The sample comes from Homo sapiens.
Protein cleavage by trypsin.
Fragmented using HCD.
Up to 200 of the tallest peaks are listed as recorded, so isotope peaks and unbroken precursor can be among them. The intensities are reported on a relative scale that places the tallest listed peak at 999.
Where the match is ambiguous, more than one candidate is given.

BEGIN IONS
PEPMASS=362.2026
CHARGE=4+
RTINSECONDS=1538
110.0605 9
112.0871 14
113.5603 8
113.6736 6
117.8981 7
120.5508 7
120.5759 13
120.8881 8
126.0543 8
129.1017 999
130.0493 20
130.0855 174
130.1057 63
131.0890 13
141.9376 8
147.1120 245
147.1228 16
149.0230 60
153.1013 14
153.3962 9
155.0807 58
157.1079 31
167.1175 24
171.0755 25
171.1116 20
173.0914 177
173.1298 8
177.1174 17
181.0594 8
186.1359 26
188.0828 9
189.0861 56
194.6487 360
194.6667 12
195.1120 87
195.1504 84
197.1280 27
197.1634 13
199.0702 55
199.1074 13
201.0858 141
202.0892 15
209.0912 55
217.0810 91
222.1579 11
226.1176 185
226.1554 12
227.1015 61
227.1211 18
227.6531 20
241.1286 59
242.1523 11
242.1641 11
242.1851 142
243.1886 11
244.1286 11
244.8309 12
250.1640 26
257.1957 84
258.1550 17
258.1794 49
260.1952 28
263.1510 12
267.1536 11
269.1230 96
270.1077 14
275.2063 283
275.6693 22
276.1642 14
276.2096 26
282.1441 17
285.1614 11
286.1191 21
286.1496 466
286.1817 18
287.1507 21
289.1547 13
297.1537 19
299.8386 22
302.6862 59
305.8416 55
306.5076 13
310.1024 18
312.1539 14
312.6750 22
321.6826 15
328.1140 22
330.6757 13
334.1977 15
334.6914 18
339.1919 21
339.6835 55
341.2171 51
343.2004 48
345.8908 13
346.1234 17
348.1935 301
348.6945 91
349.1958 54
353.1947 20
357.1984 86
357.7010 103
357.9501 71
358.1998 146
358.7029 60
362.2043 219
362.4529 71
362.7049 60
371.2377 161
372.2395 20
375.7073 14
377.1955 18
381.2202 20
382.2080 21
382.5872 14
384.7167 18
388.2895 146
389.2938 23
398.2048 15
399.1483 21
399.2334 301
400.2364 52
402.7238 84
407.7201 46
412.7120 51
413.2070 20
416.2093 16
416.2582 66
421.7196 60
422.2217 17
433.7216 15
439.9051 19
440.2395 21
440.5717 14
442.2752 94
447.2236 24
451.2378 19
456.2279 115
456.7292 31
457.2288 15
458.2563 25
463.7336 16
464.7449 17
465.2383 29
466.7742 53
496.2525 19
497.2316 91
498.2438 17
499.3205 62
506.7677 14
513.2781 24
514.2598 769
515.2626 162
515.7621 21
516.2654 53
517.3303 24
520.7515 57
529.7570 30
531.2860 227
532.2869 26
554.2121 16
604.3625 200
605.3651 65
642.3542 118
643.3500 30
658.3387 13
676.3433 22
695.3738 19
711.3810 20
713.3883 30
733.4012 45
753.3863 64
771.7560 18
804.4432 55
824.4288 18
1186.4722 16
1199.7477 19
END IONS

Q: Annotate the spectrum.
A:
147.1120 → y1 +K
275.2063 → y2 +K
388.2895 → y3 +I
194.6487 → y3^2+
517.3303 → y4 +E
604.3625 → y5 +S
302.6862 → y5^2+
733.4012 → y6 +E
804.4432 → y7 +A
402.7238 → y7^2+
466.7742 → y8^2+ +K
286.1496 → b2 +RE
399.2334 → b3 +L
514.2598 → b4 +D
642.3542 → b5 +K
321.6826 → b5^2+
713.3883 → b6 +A
357.1984 → b6^2+
421.7196 → b7^2+ +E
465.2383 → b8^2+ +S
529.7570 → b9^2+ +E
129.1017 → y1-H2O
130.0855 → y1-NH3
257.1957 → y2-H2O
258.1794 → y2-NH3
186.1359 → y3-NH3^2+
499.3205 → y4-H2O
250.1640 → y4-H2O^2+
358.1998 → y6-H2O^2+
458.2563 → y8-NH3^2+
269.1230 → b2-NH3
381.2202 → b3-H2O
382.2080 → b3-NH3
496.2525 → b4-H2O
497.2316 → b4-NH3
312.6750 → b5-H2O^2+
695.3738 → b6-H2O
348.1935 → b6-H2O^2+
824.4288 → b7-H2O
412.7120 → b7-H2O^2+
413.2070 → b7-NH3^2+
456.2279 → b8-H2O^2+
520.7515 → b9-H2O^2+
258.1550 → a2
371.2377 → a3
357.7010 → precursor-H2O^4+
357.9501 → precursor-NH3^4+
362.2043 → precursor^4+
173.0914 → int(AE-CO)
189.0861 → int(ES-CO)
199.0702 → int(ES-H2O)
201.0858 → int(AE)
217.0810 → int(ES)
242.1851 → int(IK)
244.1286 → int(DK)
328.1140 → int(ESE-H2O)
346.1234 → int(ESE)
416.2093 → int(KAES)
112.0871 → immonium R-NH3
130.1057 → y1-H2O isotope
131.0890 → y1-NH3 isotope
195.1504 → y3^2+ isotope
202.0892 → int(AE) isotope
243.1886 → int(IK) isotope
276.2096 → y2 isotope
287.1507 → b2 isotope
348.6945 → b6-H2O^2+ isotope
349.1958 → b6-H2O^2+ 2nd isotope
358.7029 → y6-H2O^2+ isotope
362.4529 → precursor^4+ isotope
362.7049 → precursor^4+ 2nd isotope
372.2395 → a3 isotope
389.2938 → y3 isotope
400.2364 → b3 isotope
422.2217 → b7^2+ isotope
456.7292 → b8-H2O^2+ isotope
457.2288 → b8-H2O^2+ 2nd isotope
515.2626 → b4 isotope
516.2654 → b4 2nd isotope
605.3651 → y5 isotope

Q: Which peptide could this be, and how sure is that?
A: RELDKAESEIKK - 0.99